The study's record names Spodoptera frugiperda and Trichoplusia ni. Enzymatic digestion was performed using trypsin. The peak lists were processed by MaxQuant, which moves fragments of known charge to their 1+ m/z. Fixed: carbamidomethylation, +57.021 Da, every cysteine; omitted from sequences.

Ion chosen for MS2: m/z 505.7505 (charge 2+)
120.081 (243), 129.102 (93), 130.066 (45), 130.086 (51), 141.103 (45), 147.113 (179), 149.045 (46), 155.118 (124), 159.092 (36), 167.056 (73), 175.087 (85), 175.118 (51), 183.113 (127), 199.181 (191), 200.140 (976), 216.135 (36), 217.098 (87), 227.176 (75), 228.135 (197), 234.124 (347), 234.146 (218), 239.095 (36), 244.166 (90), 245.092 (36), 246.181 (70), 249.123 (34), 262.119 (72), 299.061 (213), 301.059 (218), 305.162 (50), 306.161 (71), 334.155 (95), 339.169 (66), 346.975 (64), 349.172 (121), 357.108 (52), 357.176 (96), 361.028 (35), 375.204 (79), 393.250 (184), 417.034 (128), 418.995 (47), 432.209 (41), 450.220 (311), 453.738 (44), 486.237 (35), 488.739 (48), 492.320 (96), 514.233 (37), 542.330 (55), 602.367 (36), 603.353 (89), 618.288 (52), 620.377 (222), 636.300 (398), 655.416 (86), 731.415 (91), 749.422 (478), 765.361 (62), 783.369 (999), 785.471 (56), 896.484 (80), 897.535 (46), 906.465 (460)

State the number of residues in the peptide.
8 residues in total.

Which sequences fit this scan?
NIFWTDSK (prob. 0.99)

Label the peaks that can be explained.
y6 at 783.369, a2 at 200.140, y5 at 636.300, y4 at 450.220, imm. F at 120.081, y2 at 234.146, b2 at 228.135, y1 at 147.113, y3 at 349.172, internal FW at 334.155, y1-H2O at 129.102, y4-NH3 2+ at 217.098, b3 at 375.204, internal FW-CO at 306.161, y6-H2O at 765.361, y5-H2O at 618.288, y1-NH3 at 130.086, y4-H2O at 432.209, imm. W at 159.092, y2-H2O at 216.135

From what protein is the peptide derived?
Nidogen-1 isoform X1 (LOC113497286, A0A7E5VWB2, Trichoplusia ni), residues 1401 to 1408.

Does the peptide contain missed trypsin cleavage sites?
No missed cleavages.

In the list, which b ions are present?
b2 and b3.

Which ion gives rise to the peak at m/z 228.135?
The annotation at m/z 228.135 is b2, which stands for the first 2 residues (NI), charge 1+.